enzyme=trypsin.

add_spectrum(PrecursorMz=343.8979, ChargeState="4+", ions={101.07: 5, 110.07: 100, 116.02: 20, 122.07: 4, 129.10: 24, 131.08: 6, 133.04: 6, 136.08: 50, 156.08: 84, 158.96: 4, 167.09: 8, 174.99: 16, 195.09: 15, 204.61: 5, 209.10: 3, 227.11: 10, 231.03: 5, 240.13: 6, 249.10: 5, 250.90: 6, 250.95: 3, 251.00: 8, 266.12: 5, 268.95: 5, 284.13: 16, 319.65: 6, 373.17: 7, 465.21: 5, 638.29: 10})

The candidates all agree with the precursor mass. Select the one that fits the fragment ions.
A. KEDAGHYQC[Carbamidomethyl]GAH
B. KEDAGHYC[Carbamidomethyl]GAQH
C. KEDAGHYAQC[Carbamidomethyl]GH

Best fit: A
Matched b and y ions stand at 7 for A, 5 for B and 4 for C.

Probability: 0.99
Fragment ions:
101.07  imm Q
110.07  imm H
133.04  imm C(cam)
136.08  imm Y
156.08  y1+
167.09  int. GH-CO
195.09  int. GH
209.10  y2-H2O+
227.11  y2+
240.13  b2-H2O+
266.12  y3-H2O+
284.13  y3+
319.65  b6++
373.17  b3+
465.21  b8++
638.29  b6+